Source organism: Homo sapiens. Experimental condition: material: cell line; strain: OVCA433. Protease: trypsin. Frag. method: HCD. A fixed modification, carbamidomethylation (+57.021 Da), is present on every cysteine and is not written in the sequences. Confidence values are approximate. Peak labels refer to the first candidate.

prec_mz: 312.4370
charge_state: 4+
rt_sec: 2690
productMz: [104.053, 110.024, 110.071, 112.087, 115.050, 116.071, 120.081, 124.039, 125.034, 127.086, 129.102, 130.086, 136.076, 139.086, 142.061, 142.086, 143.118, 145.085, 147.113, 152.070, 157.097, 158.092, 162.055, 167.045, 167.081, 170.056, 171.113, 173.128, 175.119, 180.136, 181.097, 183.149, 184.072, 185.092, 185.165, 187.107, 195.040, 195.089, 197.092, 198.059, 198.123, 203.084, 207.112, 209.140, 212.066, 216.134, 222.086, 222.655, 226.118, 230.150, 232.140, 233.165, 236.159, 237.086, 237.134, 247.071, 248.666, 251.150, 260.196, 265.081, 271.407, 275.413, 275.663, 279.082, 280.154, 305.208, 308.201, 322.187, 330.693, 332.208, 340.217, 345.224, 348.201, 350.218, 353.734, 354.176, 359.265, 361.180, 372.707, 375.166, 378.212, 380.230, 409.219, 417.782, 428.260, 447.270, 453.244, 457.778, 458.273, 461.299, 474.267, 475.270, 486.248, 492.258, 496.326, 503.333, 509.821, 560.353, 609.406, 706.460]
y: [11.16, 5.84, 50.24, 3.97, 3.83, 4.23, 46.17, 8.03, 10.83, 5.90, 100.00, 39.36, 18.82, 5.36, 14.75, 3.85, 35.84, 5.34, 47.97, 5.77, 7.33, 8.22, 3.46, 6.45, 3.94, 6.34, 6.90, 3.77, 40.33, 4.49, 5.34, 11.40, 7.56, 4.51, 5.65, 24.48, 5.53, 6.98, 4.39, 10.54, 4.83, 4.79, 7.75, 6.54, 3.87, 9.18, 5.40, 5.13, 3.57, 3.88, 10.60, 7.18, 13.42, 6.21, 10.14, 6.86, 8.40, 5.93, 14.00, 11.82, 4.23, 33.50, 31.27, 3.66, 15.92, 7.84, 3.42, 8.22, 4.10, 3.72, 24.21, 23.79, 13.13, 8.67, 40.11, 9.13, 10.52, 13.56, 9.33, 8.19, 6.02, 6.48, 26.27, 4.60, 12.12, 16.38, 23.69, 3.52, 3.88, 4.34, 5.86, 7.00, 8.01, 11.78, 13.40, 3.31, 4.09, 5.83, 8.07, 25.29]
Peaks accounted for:
147.11  y1 +K
260.20  y2 +I
359.27  y3 +V
180.14  y3^2
496.33  y4 +H
248.67  y4^2
609.41  y5 +L
305.21  y5^2
706.46  y6 +P
353.73  y6^2
236.16  y6^3
417.78  y7^2 +K
461.30  y8^2 +S
509.82  y9^2 +P
340.22  y9^3
129.10  y1-H2O
130.09  y1-NH3
345.22  y6-NH3^2
212.07  b2-NH3
348.20  int(PLH)
350.22  int(LHV)
447.27  int(PLHV)
560.35  int(PLHVI)
110.07  imm(H)
Peptide call: NNPSKPLHVIK
Confidence in the match: confident
Alternatives: n/a
PTMs: none; Chemical formula: C56H95N17O15; Explained intensity: 40%; Protein match: WD repeat-containing protein 1 (WDR1, O75083); Residues: 307-317; Neutral mass: 1245.719 Da